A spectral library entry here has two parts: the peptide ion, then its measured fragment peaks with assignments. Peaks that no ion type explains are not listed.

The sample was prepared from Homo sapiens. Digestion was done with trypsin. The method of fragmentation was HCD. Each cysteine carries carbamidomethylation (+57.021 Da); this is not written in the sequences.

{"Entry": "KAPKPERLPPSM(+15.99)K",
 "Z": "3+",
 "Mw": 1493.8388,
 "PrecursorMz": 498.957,
 "mass_to_charge": [112.088,129.103,130.087,147.113,183.114,200.140,432.578,493.280,503.790,535.789,567.838,575.288,599.837,616.364,648.364,651.883,683.881,684.383,1006.572,1070.570],
 "intensity": [6,100,7,7,5,7,6,6,10,19,7,5,3,18,19,13,6,6,18,26],
 "label": ["Imm-R-NH3","y1-H2O","y1-NH3","y1","b2-NH3","b2","y11+++","p-NH3+++","y9-CH4SO++","y9++","y10-CH4SO++","y5","y10++","y11-CH4SO++","y11++","y12-CH4SO++","y12++","y12++ M+1","y9-CH4SO","y9"]}
Certainty: 0.99

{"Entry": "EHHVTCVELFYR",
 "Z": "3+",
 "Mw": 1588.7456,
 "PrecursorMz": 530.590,
 "mass_to_charge": [102.055,110.072,120.081,133.043,136.076,175.119,201.124,233.165,261.160,293.640,338.182,373.655,382.661,386.159,404.166,432.192,485.251,586.270,598.334,709.364,727.376,764.315,826.446,992.421],
 "intensity": [35,23,68,33,71,30,19,48,32,12,25,25,30,15,19,13,73,13,85,27,100,21,18,13],
 "label": ["a1","Imm-H","Imm-F","Imm-C(cam)","Imm-Y","y1","VT internal","LF-CO internal","LF internal","b5-H2O++","y2","b6-H2O++","b6++","b3-H2O","b3","b7++","y3","b5-H2O","y4","y5-H2O","y5","b6","y6","b8"]}
Certainty: 0.99